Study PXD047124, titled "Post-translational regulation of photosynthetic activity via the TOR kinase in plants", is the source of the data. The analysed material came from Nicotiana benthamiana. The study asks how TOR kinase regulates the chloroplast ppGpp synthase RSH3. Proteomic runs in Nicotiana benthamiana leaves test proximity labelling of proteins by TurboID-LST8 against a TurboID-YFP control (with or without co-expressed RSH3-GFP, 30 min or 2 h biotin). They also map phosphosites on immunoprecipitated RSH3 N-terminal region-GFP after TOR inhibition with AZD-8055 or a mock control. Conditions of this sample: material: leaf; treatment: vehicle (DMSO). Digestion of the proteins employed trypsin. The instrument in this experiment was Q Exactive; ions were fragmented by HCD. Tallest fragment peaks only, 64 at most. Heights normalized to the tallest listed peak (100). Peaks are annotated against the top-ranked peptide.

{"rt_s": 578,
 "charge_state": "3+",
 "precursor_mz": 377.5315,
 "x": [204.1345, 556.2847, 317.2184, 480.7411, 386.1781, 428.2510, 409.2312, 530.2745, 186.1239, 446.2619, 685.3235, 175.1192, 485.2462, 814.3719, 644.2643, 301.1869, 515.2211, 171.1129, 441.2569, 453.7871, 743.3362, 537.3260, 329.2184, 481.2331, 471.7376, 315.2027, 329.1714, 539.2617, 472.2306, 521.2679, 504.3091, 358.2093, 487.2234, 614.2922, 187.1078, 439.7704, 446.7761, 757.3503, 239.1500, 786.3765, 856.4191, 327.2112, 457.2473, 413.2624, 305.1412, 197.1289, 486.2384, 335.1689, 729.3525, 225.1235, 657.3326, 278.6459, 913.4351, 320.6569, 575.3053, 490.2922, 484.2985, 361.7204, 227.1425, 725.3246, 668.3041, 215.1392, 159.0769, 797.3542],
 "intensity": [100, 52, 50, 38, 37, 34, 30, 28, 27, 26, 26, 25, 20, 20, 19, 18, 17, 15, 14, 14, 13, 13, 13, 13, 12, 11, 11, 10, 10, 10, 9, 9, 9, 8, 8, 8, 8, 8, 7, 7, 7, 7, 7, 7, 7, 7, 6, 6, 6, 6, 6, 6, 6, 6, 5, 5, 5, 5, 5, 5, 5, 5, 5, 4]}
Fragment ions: 204.13: y2; 556.28: b5; 317.22: y3; 480.74: y8(2+); 386.18: internal RND; 428.25: y4-H2O; 530.27: y9(2+); 186.12: y2-H2O; 446.26: y4; 685.32: b6; 485.25: internal VRND; 814.37: b7; 515.22: internal RNDE; 171.11: b2; 441.26: b4; 471.74: y8-H2O(2+); 539.26: b5-NH3; 472.23: y8-NH3(2+); 521.27: y9-H2O(2+); 187.11: y2-NH3; 786.38: a7; 327.21: b3; 413.26: a4; 657.33: a6; 278.65: b5(2+); 575.31: y5; 668.30: b6-NH3
Possible sequences: {"AVRNDEELGK": 0.99}
Formula: C46H79N15O18
Precursor mass error: -0.1 ppm
Matched intensity: 63%
Precursor neutral mass: 1129.573 Da
Termini: one end was not made by the enzyme
Order not fixed by the main ion series: G9-K10